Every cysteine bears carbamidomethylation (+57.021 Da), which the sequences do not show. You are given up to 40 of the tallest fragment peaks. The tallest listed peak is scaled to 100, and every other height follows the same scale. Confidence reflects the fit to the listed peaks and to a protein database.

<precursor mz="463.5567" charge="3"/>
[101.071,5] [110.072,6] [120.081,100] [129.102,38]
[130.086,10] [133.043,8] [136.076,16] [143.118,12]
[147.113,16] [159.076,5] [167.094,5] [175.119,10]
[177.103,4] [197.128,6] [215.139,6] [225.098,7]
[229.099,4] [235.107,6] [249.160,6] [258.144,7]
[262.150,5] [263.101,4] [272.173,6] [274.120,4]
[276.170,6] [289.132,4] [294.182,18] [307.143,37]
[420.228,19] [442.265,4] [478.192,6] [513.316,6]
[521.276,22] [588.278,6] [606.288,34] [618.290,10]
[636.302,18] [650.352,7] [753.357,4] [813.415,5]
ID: KFGTGDFDTLCK
Estimated probability: 99%
Modifications: only the fixed ones | Chemical formula: C61H93N15O20S | Theoretical neutral mass: 1387.6442 Da | Precursor error: +2.9 ppm | Explained intensity: 72% | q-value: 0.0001 | From protein: Toxolysin TLN4 (TGGT1_206510, S7UUS1) | Location: 387-398 | Species: Toxoplasma gondii | Precursor neutral mass: 1387.648 Da | Residues the ladder does not order: K1-F2, G3-D6
Fragment matches: F immonium (120.081), y(1)-18 (129.102), y(1)-17 (130.086), C(cam) immonium (133.043), y(1) (147.113), internal-GT (159.076), internal-TL-18 (197.128), internal-TL (215.139), internal-DF-28 (235.107), internal-DF (263.101), internal-LC (274.120), b(2) (276.170), y(2)-18 (289.132), y(2) (307.143), y(3) (420.228), y(4) (521.276), b(6)-18 (588.278), b(6) (606.288), y(5)-18 (618.290), y(5) (636.302), b(7) (753.357)

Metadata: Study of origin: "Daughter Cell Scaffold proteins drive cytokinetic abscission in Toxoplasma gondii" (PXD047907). The sample material stems from Toxoplasma gondii GT1. Sample conditions: material: tachyzoites. Protease for the digest: trypsin. Instrument for these spectra: Q Exactive.